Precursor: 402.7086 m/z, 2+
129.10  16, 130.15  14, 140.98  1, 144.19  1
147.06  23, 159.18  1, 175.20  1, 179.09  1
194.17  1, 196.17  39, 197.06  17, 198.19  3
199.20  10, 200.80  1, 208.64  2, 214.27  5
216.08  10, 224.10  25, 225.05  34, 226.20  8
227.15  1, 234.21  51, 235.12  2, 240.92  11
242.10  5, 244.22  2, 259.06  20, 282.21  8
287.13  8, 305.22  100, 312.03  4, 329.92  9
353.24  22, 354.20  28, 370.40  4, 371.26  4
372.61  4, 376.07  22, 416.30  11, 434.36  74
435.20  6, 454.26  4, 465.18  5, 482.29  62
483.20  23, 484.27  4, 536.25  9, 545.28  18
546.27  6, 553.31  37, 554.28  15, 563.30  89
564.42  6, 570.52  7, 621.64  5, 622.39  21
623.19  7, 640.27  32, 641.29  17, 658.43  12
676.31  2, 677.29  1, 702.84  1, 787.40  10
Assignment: QLEEASK
Confidence: 99%
Close rivals: none in contention
PTMs: none
Molecular formula: C33H57N9O14
Monoisotopic mass: 803.4025 Da
Precursor mass error: +0.2 ppm
Share of listed intensity explained: 70%
Protein match: Cell cycle protein GpsB (gpsB, P0CI74)
Location: 61-67
Species: Bacillus subtilis
Order taken from the database: none
Peak identities: y1-18 129.10; y1 147.06; a2 214.27; y2-18 216.08; b2-18 224.10; b2-17 225.05; y2 234.21; y5^2+ 282.21; y3-18 287.13; y3 305.22; b3-18 353.24; b3-17 354.20; b3 371.26; y4-18 416.30; y4 434.36; y4 isotope 435.20; b4-18 482.29; b4-18 isotope 483.20; y5-18 545.28; b5-18 553.31; y5 563.30; y5 isotope 564.42; b6-18 640.27; b6 658.43; y6 676.31; y6 isotope 677.29

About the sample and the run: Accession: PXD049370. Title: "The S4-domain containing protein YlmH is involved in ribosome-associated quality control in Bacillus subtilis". Taxonomy: Bacillus subtilis subsp. subtilis str. 168. Proteolysis was carried out with trypsin. Data acquired on Q Exactive Plus. MS2 resolution: low (0.5 m/z tolerance).